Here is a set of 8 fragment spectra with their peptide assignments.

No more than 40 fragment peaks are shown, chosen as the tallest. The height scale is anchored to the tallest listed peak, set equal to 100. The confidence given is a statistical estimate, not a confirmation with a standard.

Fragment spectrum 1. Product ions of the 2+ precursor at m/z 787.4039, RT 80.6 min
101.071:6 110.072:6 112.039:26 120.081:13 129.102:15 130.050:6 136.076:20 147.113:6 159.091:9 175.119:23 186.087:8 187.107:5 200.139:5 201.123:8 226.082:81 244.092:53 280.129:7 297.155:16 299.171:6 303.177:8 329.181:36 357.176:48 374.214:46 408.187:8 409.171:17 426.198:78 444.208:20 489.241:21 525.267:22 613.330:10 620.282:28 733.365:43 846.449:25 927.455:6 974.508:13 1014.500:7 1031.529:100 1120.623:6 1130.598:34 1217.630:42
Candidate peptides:
1) [Acetyl]-SNLSVGQIIMDAQR	99%
Chemical formula: C65H112N20O23S; Theoretical neutral mass: 1572.7930 Da; Precursor mass error: +0.2 ppm; Source protein: FGFR1 oncogene partner 2 homolog (Fgop2, Q9VM65); Position in protein: 2-15; Species: Drosophila melanogaster; Stretches of unproven order: none
Fragment matches:
175.12 y1+ +R
303.18 y2+ +Q
374.21 y3+ +A
489.24 y4+ +D
620.28 y5+ +M
733.37 y6+ +I
846.45 y7+ +I
974.51 y8+ +Q
1031.53 y9+ +G
1130.60 y10+ +V
1217.63 y11+ +S
130.05 b1+ +[Acetyl]-S
244.09 b2+ +N
357.18 b3+ +L
444.21 b4+ +S
1014.50 y9-NH3+
226.08 b2-H2O+
426.20 b4-H2O+
525.27 b5-H2O+
329.18 a3+
186.09 internal GQ
187.11 internal SV
201.12 internal LS
299.17 internal GQI
101.07 imm(Q)

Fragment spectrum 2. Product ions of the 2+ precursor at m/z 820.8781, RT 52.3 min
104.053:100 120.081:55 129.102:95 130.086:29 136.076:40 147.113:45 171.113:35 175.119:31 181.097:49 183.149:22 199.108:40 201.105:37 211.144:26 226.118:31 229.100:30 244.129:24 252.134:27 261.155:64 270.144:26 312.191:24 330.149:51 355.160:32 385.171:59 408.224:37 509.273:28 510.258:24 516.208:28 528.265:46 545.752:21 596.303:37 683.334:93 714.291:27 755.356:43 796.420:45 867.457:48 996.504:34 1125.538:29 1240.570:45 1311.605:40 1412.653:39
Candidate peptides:
1) MPTADEEAISSTFNK	99%
Chemical formula: C69H109N17O27S; Theoretical neutral mass: 1639.7400 Da; Precursor mass error: +1.0 ppm; Source protein: ATP-dependent RNA helicase DDX54 (CG6994, Q8SY39); Position in protein: 585-599; Species: Drosophila melanogaster; Stretches of unproven order: none
Fragment matches:
147.11 y1+ +K
261.16 y2+ +N
408.22 y3+ +F
509.27 y4+ +T
596.30 y5+ +S
683.33 y6+ +S
796.42 y7+ +I
867.46 y8+ +A
996.50 y9+ +E
1125.54 y10+ +E
1240.57 y11+ +D
1311.61 y12+ +A
1412.65 y13+ +T
755.36 y14++ +P
229.10 b2+ +MP
330.15 b3+ +T
516.21 b5+ +AD
129.10 y1-H2O+
130.09 y1-NH3+
244.13 y2-NH3+
201.11 a2+
171.11 internal PT-CO
181.10 internal PT-H2O
199.11 internal PT
252.13 internal PTA-H2O
270.14 internal PTA
385.17 internal PTAD
104.05 imm(M)
120.08 imm(F)

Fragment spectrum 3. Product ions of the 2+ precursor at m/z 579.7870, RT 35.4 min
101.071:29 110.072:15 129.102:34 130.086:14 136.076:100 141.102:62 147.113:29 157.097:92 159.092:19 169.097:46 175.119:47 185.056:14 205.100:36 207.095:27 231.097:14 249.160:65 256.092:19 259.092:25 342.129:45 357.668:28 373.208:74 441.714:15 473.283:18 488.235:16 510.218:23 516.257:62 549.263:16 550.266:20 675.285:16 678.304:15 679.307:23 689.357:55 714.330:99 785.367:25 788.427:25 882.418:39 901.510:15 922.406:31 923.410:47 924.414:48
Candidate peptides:
1) LYPAPEDPEK	99%
Chemical formula: C53H79N11O18; Theoretical neutral mass: 1157.5605 Da; Precursor mass error: -0.9 ppm; Source protein: Putative fatty acyl-CoA reductase CG8306 (CG8306, Q960W6); Position in protein: 170-179; Species: Drosophila melanogaster; Stretches of unproven order: L1-Y2, P5-E6, P8-E9
Fragment matches:
147.11 y1+ +K
373.21 y3+ +PE
488.24 y4+ +D
714.33 y6+ +PE
357.67 y6++
785.37 y7+ +A
882.42 y8+ +P
441.71 y8++
129.10 y1-H2O+
130.09 y1-NH3+
249.16 a2+
342.13 internal PED
510.22 internal PAPED
136.08 imm(Y)

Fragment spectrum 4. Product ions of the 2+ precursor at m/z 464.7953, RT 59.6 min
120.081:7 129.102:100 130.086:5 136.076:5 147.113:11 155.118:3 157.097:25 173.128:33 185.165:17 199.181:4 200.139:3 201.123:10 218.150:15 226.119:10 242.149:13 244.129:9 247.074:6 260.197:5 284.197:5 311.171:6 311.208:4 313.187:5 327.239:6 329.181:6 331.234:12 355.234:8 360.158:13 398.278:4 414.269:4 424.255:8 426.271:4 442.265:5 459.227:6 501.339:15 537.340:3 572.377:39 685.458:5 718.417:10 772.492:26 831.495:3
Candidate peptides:
1) GVSIAGLLAK	99%
Chemical formula: C42H77N11O12; Theoretical neutral mass: 927.5753 Da; Precursor mass error: +0.8 ppm; Stretches of unproven order: G1-V2, G6-L7
Fragment matches:
147.11 y1+ +K
218.15 y2+ +A
331.23 y3+ +L
501.34 y5+ +GL
572.38 y6+ +A
685.46 y7+ +I
772.49 y8+ +S
157.10 b2+ +GV
244.13 b3+ +S
130.09 y1-NH3+
200.14 y2-H2O+
201.12 y2-NH3+
226.12 b3-H2O+
129.10 a2+
242.15 internal IAG
284.20 internal GLL
329.18 internal SIAG
355.23 internal IAGL

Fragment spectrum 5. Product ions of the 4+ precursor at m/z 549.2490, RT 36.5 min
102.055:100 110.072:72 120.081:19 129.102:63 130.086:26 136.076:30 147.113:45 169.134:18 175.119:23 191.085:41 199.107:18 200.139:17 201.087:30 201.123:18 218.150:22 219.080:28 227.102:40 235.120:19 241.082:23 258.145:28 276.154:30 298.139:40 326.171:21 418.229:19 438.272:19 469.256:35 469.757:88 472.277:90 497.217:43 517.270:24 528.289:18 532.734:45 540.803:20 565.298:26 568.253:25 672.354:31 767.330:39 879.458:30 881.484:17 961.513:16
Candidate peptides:
1) HKGDEEAPEAAEEEAEPVEK	90%
Chemical formula: C91H140N24O39; Theoretical neutral mass: 2192.9710 Da; Precursor mass error: -1.8 ppm; Stretches of unproven order: H1-A7, P8-E9, A15-E16, P17-V18
Fragment matches:
147.11 y1+ +K
276.15 y2+ +E
472.28 y4+ +PV
672.35 y6+ +AE
767.33 b7+
497.22 b9++ +PE
532.73 b10++ +A
568.25 b11++ +A
129.10 y1-H2O+
130.09 y1-NH3+
258.15 y2-H2O+
298.14 internal EAP
326.17 internal EPV
102.06 imm(E)
110.07 imm(H)

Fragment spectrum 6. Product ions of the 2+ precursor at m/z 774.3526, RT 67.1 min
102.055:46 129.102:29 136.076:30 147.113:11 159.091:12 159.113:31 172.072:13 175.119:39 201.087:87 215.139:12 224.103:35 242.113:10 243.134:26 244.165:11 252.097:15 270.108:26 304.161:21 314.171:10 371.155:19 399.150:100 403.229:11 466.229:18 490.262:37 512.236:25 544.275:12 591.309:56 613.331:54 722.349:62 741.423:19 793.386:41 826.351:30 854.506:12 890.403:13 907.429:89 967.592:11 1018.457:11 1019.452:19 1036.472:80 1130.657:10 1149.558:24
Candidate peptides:
1) [Gln->pyro-Glu]-QSAELENAMTSVER	99%
Chemical formula: C62H102N18O26S; Theoretical neutral mass: 1546.6933 Da; Precursor mass error: -1.7 ppm; Stretches of unproven order: Q1-A3
Fragment matches:
175.12 y1+ +R
304.16 y2+ +E
403.23 y3+ +V
490.26 y4+ +S
591.31 y5+ +T
722.35 y6+ +M
793.39 y7+ +A
907.43 y8+ +N
1036.47 y9+ +E
1149.56 y10+ +L
270.11 b3+ +[Gln->pyro-Glu]-QSA
399.15 b4+ +E
512.24 b5+ +L
826.35 b8+ +ENA
890.40 y8-NH3+
1018.46 y9-H2O+
1019.45 y9-NH3+
252.10 b3-H2O+
242.11 a3+
371.16 a4+
201.09 internal AE
215.14 internal EL-CO
243.13 internal EL
314.17 internal AEL
102.06 imm(E)

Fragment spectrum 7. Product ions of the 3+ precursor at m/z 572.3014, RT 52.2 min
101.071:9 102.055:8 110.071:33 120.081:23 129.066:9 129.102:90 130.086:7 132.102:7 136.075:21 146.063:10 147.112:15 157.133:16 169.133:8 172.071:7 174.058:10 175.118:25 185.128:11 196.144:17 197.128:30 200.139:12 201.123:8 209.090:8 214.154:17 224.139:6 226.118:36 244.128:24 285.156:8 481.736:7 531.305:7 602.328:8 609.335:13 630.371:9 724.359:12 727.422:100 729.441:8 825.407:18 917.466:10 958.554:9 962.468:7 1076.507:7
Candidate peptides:
1) QINGLLNHTDSAYIR	90%
Chemical formula: C74H119N23O24; Theoretical neutral mass: 1713.8798 Da; Precursor mass error: +1.5 ppm; Stretches of unproven order: Q1-L6, S11-I14
Fragment matches:
175.12 y1+ +R
609.34 y5+
724.36 y6+ +D
825.41 y7+ +T
962.47 y8+ +H
481.74 y8++
1076.51 y9+ +N
224.14 b2-H2O+
101.07 a1+
214.15 a2+
285.16 internal ING
110.07 imm(H)
136.08 imm(Y)

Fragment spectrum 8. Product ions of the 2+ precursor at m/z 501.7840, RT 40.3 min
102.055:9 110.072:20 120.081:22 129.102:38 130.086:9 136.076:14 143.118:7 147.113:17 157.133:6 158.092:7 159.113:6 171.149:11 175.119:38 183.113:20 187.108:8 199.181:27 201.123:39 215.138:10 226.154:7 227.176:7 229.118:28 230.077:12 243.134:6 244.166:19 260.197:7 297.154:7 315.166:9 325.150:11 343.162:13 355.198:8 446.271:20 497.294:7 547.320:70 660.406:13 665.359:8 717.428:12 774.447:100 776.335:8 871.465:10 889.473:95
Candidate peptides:
1) IDGGITGTLR	99%
Chemical formula: C42H75N13O15; Theoretical neutral mass: 1001.5506 Da; Precursor mass error: +2.9 ppm; Stretches of unproven order: G7-L9
Fragment matches:
175.12 y1+ +R
446.27 y4+ +GTL
547.32 y5+ +T
660.41 y6+ +I
717.43 y7+ +G
774.45 y8+ +G
889.47 y9+ +D
229.12 b2+ +ID
343.16 b4+ +GG
158.09 y1-NH3+
871.47 y9-H2O+
325.15 b4-H2O+
201.12 a2+
315.17 a4+
215.14 internal IT
230.08 internal DGG

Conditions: Species: Drosophila melanogaster. Digestion enzyme: trypsin. MS/MS on Q Exactive, fragmentation by HCD.